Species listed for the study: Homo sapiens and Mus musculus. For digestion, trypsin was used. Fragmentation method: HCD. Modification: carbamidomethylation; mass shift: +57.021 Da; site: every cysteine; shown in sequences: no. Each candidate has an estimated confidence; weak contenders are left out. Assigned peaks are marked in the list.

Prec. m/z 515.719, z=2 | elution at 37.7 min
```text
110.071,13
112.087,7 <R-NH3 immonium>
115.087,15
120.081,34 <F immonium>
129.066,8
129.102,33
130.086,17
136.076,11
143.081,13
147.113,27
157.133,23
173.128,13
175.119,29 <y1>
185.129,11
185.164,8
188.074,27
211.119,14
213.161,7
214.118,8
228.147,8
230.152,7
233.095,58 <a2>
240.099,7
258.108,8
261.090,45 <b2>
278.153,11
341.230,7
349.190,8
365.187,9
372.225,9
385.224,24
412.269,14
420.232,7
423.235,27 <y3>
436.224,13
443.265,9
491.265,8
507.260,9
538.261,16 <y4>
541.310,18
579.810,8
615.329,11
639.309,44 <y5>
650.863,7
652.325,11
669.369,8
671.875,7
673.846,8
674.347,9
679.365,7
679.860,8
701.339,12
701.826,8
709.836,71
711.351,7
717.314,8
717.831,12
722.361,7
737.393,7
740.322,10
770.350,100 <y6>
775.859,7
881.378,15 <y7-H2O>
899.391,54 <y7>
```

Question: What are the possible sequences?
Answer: MEMTDFTR
Certainty: very high
Runners-up: nothing close

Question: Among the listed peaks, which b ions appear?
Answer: b2.

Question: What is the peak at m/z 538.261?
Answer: The ion observed at m/z 538.261 is y4. It represents the last 4 residues (DFTR), charge 1+.

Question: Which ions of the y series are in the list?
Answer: y1, y3, y4, y5, y6 and y7.

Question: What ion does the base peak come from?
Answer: Ion y6 is the peak at m/z 770.350: the last 6 residues (MTDFTR), charge 1+.